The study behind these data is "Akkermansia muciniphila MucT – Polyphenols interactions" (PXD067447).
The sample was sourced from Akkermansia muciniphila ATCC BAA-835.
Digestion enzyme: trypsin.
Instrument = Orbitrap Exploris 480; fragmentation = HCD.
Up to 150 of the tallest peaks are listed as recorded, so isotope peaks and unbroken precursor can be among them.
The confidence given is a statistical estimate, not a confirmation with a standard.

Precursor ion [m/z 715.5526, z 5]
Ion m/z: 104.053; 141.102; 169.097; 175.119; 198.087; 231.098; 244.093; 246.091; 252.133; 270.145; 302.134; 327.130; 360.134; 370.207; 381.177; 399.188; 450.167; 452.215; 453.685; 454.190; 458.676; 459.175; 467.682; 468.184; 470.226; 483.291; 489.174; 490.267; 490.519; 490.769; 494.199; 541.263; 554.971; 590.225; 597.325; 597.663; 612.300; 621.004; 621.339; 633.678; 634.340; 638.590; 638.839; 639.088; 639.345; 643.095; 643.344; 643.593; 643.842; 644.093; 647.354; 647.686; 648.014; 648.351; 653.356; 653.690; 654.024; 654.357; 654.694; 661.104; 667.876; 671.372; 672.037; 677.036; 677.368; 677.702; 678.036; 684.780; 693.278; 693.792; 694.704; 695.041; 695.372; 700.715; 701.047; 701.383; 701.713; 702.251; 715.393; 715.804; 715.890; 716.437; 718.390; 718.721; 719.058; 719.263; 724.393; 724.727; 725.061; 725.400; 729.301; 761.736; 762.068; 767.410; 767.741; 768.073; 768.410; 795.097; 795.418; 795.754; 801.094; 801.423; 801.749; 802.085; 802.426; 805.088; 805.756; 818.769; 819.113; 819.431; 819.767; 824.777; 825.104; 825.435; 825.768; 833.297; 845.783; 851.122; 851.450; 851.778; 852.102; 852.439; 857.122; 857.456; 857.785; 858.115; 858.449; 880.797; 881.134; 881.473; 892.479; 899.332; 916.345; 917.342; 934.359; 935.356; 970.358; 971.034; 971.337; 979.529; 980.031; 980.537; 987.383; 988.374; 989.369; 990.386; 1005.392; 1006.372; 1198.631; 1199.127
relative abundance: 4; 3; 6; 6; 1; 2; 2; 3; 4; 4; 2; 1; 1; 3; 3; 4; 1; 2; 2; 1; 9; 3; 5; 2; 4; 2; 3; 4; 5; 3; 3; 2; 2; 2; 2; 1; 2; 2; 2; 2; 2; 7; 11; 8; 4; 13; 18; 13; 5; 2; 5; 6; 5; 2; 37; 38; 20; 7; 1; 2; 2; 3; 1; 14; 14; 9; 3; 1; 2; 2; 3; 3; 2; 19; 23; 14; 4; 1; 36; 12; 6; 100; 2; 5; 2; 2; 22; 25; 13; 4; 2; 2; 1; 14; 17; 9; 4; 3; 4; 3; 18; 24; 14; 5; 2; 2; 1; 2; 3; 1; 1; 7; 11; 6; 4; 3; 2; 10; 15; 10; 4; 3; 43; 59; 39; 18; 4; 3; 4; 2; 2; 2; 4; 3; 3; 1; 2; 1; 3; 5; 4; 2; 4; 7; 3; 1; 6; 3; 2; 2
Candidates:
  MNNETENTAPATEAAAPAQAQQPATGGRGPRGPRR	0.99
Monoisotopic mass: 3572.7251 Da | Precursor mass error: +0.4 ppm | Matched intensity: 57% | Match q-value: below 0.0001 | Taxon: Akkermansia muciniphila | Stretches of unproven order: M1-N2, N7-T8, Q19-Q22, P23-R34
Annotated peaks: immonium M (104.053); internal AP-CO (141.102); internal AP (169.097); y1 (175.119); internal ET (231.098); internal NE (244.093); b2 (246.091); internal TAP-H2O (252.133); internal TAP (270.145); internal ATE (302.134); b3 (360.134); internal PATE (399.188); internal PATEA (470.226); b4 (489.174); internal PATEAA (541.263); b5 (590.225); y17+++ (597.325); y17+++ isotope (597.663); y18+++ (621.004); y18+++ isotope (621.339); y19+++ (653.356); y19+++ isotope (653.690); y19+++ 2nd isotope (654.024); y19+++ 3rd isotope (654.357); y13++ (667.876); y20+++ (677.036); y20+++ isotope (677.368); y20+++ 2nd isotope (677.702); y20+++ 3rd isotope (678.036); y21+++ (700.715); y21+++ isotope (701.047); y21+++ 2nd isotope (701.383); y21+++ 3rd isotope (701.713); b6 (719.263); y22+++ (724.393); y22+++ isotope (724.727); y22+++ 2nd isotope (725.061); y22+++ 3rd isotope (725.400); y23+++ (767.410); y23+++ isotope (767.741); y23+++ 2nd isotope (768.073); y23+++ 3rd isotope (768.410); y24+++ (801.094); y24+++ isotope (801.423); y25+++ (824.777); y26+++ (857.122); y26+++ isotope (857.456); y26+++ 2nd isotope (857.785); y26+++ 3rd isotope (858.115); y27+++ (880.797); y27+++ isotope (881.134); y27+++ 2nd isotope (881.473); b8-H2O (916.345); b8-H2O isotope (917.342); b8 (934.359); b8 isotope (935.356); y19++ (979.529); y19++ isotope (980.031); y19++ 2nd isotope (980.537); b9-H2O (987.383); b9-NH3 (988.374); b9 (1005.392)